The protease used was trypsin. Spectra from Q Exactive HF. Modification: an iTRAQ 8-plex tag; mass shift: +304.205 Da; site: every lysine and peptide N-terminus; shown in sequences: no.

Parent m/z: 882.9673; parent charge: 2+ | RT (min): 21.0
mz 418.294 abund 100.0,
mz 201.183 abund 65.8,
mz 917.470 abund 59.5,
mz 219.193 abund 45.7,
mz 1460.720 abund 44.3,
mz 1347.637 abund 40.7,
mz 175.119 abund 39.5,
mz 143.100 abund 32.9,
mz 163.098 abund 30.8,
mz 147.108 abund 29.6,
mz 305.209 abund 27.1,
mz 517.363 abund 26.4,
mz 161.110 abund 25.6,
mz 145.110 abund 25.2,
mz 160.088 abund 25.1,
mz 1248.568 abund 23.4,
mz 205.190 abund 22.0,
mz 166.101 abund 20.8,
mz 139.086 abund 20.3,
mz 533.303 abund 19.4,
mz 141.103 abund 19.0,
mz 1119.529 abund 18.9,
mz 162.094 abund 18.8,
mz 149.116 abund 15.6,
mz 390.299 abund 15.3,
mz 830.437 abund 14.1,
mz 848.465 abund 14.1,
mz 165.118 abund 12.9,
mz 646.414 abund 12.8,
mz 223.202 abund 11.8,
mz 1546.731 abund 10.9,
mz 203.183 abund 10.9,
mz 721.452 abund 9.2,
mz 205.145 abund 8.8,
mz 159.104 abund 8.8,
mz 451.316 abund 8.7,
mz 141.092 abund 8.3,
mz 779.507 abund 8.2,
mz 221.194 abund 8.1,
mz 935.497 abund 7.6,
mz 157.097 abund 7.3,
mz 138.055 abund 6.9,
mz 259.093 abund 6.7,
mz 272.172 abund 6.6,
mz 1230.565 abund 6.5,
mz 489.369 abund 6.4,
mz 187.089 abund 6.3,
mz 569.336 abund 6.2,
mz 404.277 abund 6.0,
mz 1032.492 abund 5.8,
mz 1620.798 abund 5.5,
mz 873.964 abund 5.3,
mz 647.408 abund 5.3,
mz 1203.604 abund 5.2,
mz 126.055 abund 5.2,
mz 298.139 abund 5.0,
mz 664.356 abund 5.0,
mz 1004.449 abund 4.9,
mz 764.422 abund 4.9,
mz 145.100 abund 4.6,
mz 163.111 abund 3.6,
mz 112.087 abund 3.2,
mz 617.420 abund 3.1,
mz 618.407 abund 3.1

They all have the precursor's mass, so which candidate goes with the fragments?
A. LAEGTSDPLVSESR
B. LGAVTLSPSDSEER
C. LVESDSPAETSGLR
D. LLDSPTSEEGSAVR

Selected: C, LVESDSPAETSGLR.

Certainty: 99%
Annotated peaks: 418.294 = b1, 917.470 = y9, 1347.637 = y13, 175.119 = y1, 517.363 = b2, 1248.568 = y12, 533.303 = y5, 1119.529 = y11, 390.299 = a1, 830.437 = y8, 848.465 = b5, 646.414 = b3, 935.497 = b6, 1230.565 = y12-18, 489.369 = a2, 1032.492 = y10, 873.964 = prec-18^2, 298.139 = internal PAE, 112.087 = Imm-R-17, 618.407 = a3